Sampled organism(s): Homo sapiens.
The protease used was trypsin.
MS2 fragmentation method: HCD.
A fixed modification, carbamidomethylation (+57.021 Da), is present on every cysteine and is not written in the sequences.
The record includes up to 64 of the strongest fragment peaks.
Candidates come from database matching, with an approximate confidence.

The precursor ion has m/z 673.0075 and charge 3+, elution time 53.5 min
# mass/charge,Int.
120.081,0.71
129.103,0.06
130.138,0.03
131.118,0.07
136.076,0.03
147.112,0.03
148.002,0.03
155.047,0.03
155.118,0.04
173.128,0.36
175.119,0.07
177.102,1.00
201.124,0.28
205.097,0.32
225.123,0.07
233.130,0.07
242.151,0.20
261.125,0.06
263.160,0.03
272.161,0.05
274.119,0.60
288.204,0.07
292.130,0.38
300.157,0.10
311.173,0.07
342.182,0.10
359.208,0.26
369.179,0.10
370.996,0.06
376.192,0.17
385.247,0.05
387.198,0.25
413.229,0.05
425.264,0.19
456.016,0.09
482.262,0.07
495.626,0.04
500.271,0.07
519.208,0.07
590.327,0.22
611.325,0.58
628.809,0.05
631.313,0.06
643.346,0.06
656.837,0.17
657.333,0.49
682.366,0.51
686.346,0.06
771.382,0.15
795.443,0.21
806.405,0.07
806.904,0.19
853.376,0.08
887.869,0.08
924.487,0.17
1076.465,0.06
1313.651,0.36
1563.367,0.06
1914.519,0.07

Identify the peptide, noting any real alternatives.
{"GFSLADIPYQ(deam)EIAGEHLR": 0.99}

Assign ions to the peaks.
177.102 → a2
120.081 → immonium F
274.119 → b3-H2O
611.325 → y5
682.366 → y6
657.333 → y11++
292.130 → b3
1313.651 → y11
173.128 → int SL-CO
205.097 → b2
201.124 → int SL
387.198 → b4-H2O
795.443 → y7
242.151 → int IAG
425.264 → y3
806.904 → y14++
924.487 → y8
771.382 → y13++
300.157 → int LAD
233.130 → int PY-CO
519.208 → int PYQ(deam)E
175.119 → y1
288.204 → y2
261.125 → int PY
686.346 → b7-H2O
272.161 → int SLA
136.076 → immonium Y

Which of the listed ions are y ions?
y1, y2, y3, y5, y6, y7, y8, y11, y13 and y14.